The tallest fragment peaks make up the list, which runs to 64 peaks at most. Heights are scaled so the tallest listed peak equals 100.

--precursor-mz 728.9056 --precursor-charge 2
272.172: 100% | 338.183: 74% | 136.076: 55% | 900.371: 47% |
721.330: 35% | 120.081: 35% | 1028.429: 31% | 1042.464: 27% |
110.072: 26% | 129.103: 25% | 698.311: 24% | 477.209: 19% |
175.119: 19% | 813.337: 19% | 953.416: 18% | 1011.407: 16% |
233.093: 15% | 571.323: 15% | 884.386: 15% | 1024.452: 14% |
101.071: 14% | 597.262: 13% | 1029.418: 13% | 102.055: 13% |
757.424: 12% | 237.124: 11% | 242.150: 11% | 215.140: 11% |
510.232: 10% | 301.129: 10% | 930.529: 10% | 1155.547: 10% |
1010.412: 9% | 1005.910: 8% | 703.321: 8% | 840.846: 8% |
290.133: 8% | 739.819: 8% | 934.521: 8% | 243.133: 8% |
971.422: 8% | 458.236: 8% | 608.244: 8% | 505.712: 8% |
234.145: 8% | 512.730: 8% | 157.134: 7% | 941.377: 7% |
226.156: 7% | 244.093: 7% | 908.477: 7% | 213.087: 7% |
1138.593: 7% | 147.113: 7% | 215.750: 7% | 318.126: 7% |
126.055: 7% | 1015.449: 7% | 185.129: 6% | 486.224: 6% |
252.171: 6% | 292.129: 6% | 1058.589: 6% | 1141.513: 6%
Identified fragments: no ion series assigned
Candidate sequences: no peptide assigned
Observed mass: 1455.797 Da

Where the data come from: The sample comes from Mus musculus. Recorded for this sample: genotype: wild type; health: healthy. Digestion protease: trypsin. Measured on Q Exactive HF-X (HCD).